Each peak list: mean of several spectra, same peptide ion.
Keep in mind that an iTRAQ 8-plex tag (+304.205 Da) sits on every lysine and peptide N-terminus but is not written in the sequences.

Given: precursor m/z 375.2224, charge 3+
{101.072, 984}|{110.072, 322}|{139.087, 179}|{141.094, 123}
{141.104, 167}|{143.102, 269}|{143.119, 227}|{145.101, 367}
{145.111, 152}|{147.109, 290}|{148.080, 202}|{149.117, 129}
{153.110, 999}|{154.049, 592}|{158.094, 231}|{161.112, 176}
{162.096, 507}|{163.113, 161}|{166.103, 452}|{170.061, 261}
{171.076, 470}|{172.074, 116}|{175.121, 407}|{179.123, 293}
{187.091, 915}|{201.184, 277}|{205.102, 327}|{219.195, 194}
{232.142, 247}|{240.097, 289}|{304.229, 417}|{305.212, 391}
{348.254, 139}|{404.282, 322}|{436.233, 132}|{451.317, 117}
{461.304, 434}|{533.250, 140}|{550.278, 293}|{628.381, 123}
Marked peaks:
- y1, 175.121
- y2, 232.142
- y4, 436.233
- y5, 550.278
- b1, 404.282
- b2, 461.304
- y1-NH3, 158.094
- y5-NH3, 533.250
- whole tag, 305.212
Interpretation: VGINGFGR
Chance of being right: 99%
Mods: only the fixed ones | Molecular formula: C43[13C]7H82N15[15N]O13 | Intensity explained: 20% | Protein match: Glyceraldehyde-3-phosphate dehydrogenase A (gapA, P0A9B2) | Residues: 5-12

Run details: The sample comes from Escherichia coli. Fragmentation method: HCD.